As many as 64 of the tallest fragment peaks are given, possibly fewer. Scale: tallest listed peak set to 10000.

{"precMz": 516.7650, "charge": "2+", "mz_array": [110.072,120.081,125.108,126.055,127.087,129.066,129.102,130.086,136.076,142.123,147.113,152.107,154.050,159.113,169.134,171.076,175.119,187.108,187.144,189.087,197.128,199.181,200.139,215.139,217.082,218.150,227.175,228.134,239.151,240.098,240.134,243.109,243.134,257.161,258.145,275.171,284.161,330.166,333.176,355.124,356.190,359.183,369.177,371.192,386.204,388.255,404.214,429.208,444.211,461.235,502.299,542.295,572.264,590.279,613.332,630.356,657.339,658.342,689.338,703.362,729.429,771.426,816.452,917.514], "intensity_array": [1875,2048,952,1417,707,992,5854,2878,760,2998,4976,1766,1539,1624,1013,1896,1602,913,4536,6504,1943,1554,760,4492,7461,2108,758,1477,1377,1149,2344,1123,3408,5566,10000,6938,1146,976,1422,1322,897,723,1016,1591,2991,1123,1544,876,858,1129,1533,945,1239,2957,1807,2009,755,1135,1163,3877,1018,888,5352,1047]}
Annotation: y1 +K (147.113); y2 +A (218.150); y3 +D (333.176); y4 +Q (461.235); y5 +E (590.279); y6 +L (703.362); y7 +I (816.452); b2 +SE (217.082); b3 +I (330.166); y1-18 (129.102); y1-17 (130.086); y2-18 (200.139); y4-17 (444.211); y5-18 (572.264); a2 (189.087); internal LEQ (371.192)
Assignment: SEILEQDAK [firm]
Modifications: none | Monoisotopic mass: 1031.5135 Da | Error: +1.9 ppm | Intensity explained: 35% | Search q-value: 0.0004 | Neutral mass: 1031.515 Da

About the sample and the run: The study covers Spodoptera frugiperda and Trichoplusia ni. Sample details: strain: Sf21; material: cells; extract: tryptic peptides, high pH reversed-phase prefractionated; method: MaxQuant Andromeda peak list, HCD FTMS. Proteins were proteolysed with trypsin. Multiply charged fragments may be listed at their singly charged m/z, since the data were charge-deconvoluted.